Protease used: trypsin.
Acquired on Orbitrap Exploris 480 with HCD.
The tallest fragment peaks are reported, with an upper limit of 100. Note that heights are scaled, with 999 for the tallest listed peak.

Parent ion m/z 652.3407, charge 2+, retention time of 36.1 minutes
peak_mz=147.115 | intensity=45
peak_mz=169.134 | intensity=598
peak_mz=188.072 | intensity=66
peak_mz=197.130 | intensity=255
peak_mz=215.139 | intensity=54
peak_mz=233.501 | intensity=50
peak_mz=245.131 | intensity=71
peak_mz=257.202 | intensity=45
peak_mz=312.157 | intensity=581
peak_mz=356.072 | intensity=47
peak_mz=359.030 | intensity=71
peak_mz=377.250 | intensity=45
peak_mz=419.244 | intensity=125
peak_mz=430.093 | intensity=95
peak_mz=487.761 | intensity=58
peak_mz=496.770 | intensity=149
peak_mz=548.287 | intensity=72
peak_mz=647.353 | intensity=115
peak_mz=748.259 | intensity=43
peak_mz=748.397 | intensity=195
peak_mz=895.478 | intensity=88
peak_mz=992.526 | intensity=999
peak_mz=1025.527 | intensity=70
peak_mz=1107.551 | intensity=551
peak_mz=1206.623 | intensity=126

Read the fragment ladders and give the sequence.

Precursor m/z 652.3407, charge 2+, neutral mass 1302.667 Da.

y series, read from the C-terminus, beginning at water plus a proton (19.018):
y? 419.244: +400.226 = a stretch of undetermined residues
y? 548.287: +129.043 = E
y? 647.353: +99.066 = V
y? 748.397: +101.044 = T
y? 895.478: +147.081 = F
y? 992.526: +97.048 = P
y? 1107.551: +115.025 = D
y? 1206.623: +99.072 = V
Between the last y ion and the whole peptide (MH+): 97.05 = P

Starting from a proton (1.007), the b series reads from the N-terminus:
b2 197.130: +196.123 = perhaps P + V (order unknown)
b3 312.157: +115.027 = D

Putting the steps together: PVDPFTVE<400.226>. This is not a full sequence.

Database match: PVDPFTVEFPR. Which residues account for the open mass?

- FPR: calculated 400.222, observed 400.226
Whole peptide: calculated 1302.661 Da, measured 1302.667.

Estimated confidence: near certain
Interpreted peaks: [(169.134, "a2"), (197.130, "b2"), (245.131, "internal PF"), (312.157, "b3"), (419.244, "y3"), (487.761, "y8-18^2+"), (496.770, "y8^2+"), (548.287, "y4"), (647.353, "y5"), (748.397, "y6"), (895.478, "y7"), (992.526, "y8"), (1107.551, "y9"), (1206.623, "y10")]